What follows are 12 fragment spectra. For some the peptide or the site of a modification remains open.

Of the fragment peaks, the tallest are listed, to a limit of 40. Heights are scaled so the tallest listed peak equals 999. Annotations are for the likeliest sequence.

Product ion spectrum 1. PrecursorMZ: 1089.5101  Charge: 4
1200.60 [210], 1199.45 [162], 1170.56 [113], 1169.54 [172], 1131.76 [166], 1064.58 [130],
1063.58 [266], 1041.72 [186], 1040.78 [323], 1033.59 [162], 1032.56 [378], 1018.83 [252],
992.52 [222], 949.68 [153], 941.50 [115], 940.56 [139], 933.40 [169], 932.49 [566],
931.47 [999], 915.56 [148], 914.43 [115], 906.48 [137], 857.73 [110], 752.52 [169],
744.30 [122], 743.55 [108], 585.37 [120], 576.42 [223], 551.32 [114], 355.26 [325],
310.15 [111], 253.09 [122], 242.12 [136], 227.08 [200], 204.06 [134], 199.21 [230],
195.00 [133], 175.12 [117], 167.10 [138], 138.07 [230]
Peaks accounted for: -
Top hit: no peptide assigned
Observed mass: 4354.011 Da

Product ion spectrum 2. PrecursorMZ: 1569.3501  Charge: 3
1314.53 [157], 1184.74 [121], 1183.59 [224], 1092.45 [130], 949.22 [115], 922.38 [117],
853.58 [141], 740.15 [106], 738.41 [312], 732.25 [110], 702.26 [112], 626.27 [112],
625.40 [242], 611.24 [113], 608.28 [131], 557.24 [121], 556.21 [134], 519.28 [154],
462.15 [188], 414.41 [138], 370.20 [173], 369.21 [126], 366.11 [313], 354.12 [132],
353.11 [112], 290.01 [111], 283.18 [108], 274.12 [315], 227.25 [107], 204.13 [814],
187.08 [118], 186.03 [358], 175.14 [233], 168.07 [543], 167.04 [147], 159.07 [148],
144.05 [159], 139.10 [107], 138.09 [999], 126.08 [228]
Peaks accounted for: -
Top hit: unassigned
Observed mass: 4705.028 Da

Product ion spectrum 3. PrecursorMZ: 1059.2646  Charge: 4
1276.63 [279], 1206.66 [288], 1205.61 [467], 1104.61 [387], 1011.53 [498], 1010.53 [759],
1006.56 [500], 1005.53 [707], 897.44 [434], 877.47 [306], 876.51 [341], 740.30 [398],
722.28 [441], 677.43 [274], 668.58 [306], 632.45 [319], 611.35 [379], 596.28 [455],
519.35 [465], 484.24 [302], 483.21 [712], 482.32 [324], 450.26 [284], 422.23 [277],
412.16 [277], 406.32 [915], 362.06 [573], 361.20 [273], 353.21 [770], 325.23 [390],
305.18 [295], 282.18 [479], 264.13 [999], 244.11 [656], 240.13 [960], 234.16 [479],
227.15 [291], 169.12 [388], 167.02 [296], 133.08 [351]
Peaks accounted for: -
Top hit: no confident match
Observed mass: 4233.029 Da

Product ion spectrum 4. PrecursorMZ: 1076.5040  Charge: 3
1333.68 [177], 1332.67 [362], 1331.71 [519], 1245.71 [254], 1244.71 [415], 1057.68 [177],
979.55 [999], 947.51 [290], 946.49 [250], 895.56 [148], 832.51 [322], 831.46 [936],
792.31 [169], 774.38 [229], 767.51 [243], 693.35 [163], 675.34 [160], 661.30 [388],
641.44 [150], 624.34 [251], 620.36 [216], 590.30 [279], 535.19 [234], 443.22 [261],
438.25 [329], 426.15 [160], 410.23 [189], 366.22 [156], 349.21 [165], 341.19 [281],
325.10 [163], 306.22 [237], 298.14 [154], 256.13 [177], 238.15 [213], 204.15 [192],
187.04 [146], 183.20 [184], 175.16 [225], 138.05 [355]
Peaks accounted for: -
Top hit: not identified
Observed mass: 3226.490 Da

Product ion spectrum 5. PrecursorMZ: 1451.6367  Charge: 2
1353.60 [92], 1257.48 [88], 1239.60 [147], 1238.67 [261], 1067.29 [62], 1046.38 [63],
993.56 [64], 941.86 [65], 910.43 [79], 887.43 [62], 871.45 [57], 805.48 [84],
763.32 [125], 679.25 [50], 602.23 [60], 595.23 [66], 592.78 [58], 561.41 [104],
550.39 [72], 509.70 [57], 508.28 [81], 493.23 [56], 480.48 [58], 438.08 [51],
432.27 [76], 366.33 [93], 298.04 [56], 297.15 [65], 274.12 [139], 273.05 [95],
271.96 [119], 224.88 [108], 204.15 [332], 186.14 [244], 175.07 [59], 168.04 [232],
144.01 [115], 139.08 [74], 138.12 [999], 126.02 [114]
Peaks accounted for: -
Top hit: unidentified
Observed mass: 2901.259 Da

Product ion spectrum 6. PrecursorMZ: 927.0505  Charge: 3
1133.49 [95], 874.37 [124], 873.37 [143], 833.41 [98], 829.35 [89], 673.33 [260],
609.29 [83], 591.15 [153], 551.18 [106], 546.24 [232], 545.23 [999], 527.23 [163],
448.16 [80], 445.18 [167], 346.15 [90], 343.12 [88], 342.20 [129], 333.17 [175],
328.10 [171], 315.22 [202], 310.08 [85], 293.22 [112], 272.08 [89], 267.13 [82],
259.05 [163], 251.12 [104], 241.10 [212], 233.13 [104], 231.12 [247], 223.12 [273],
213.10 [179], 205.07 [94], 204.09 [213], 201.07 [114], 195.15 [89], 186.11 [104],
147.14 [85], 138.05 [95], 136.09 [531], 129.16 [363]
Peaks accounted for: -
Top hit: unassigned
Observed mass: 2778.130 Da

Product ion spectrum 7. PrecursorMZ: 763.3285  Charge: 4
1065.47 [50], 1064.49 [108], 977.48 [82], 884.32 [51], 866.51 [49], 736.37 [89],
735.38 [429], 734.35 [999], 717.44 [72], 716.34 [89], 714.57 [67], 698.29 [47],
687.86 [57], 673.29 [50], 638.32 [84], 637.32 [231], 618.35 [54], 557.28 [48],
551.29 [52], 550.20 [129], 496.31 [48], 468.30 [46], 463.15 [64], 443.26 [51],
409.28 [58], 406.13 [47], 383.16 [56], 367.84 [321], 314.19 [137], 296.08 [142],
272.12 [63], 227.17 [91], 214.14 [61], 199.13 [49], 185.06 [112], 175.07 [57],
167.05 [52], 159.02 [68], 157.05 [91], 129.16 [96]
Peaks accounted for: -
Top hit: not identified
Observed mass: 3049.285 Da

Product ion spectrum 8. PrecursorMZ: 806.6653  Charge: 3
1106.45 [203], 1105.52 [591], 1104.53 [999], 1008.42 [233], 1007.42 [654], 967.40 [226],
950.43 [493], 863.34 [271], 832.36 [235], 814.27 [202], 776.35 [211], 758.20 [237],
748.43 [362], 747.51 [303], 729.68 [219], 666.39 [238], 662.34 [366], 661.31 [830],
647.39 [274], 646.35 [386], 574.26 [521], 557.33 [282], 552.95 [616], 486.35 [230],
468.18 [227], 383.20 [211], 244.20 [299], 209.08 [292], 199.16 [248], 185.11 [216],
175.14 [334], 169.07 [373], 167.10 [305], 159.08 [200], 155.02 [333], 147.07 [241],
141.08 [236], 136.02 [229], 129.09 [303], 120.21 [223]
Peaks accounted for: -
Top hit: unassigned
Observed mass: 2416.974 Da

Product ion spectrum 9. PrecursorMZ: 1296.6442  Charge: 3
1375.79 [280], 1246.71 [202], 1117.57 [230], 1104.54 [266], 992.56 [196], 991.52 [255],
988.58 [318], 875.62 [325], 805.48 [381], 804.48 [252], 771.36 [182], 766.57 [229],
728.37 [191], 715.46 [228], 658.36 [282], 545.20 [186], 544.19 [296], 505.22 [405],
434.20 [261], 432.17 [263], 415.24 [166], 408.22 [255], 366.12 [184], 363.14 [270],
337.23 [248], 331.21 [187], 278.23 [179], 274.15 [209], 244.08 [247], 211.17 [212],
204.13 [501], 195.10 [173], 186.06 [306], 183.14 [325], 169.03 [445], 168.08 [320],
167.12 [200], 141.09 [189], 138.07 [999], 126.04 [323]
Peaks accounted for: -
Top hit: unassigned
Observed mass: 3886.911 Da

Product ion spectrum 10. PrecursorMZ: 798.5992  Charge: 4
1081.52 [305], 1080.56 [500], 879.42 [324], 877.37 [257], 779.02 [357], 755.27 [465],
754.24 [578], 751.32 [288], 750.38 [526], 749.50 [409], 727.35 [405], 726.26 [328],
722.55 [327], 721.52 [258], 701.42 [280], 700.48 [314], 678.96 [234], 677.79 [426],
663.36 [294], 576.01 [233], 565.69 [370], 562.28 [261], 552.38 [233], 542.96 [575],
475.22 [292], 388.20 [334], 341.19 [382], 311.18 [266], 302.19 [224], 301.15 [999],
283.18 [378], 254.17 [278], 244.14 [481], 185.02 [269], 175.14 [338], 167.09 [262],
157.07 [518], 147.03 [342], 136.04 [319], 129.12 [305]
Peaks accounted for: -
Top hit: unassigned
Observed mass: 3190.368 Da

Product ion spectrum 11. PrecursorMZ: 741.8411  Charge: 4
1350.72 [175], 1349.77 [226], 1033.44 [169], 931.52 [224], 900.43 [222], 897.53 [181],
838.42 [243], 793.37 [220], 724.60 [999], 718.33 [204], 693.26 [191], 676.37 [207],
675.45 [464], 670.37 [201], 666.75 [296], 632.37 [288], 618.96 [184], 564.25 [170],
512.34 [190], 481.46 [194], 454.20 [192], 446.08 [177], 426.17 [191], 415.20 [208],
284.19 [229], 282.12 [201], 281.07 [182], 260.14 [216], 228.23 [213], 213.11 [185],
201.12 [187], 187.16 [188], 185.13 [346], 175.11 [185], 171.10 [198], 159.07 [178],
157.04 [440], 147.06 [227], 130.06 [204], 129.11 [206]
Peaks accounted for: -
Top hit: no confident match
Observed mass: 2963.335 Da

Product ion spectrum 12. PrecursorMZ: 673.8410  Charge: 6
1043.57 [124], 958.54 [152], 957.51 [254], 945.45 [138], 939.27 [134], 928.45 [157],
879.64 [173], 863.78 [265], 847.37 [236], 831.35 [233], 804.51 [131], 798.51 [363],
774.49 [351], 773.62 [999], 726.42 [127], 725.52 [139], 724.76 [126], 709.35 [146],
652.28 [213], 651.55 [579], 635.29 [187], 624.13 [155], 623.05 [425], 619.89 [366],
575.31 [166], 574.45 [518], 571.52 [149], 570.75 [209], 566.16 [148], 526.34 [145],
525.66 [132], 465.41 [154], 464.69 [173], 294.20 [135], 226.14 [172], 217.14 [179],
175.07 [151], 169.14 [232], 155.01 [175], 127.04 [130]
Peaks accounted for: -
Top hit: unassigned
Observed mass: 4037.002 Da

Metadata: Taxonomy: Mus musculus. The data come from Orbitrap Fusion Lumos. Fragment masses are of low resolution, good to about 0.5 m/z.